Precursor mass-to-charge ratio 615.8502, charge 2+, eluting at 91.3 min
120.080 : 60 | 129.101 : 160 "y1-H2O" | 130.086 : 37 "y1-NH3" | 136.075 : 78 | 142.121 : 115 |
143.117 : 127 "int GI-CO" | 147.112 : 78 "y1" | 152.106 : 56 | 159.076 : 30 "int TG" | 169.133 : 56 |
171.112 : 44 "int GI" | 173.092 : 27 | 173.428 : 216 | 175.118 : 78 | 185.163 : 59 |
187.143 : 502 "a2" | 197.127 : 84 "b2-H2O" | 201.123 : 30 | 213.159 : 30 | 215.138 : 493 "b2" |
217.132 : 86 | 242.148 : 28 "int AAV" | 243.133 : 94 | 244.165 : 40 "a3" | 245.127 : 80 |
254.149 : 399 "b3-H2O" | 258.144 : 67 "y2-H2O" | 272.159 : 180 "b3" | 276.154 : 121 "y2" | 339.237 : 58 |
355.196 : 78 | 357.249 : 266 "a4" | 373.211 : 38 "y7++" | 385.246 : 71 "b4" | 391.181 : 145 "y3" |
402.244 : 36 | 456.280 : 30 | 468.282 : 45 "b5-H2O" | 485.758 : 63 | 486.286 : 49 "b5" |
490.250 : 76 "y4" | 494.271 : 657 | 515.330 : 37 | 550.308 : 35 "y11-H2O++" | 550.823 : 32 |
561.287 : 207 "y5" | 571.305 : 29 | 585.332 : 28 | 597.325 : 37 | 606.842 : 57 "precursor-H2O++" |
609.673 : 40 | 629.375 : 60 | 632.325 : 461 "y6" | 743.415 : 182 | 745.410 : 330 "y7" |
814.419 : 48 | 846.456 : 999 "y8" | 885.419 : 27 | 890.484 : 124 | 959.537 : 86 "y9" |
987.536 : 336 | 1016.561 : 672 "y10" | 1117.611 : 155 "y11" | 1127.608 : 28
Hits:
#1 LTGITLAAVDEK: 99%
Elemental formula: C54H95N13O19; Bond coverage: 11 of 11; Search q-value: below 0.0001; Order not fixed by the main ion series: none

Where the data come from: Sample conditions: material: cell lysate; treatment: vehicle (DMSO); time: 4 h. Enzyme: trypsin. Mass spectrometer: Orbitrap Fusion.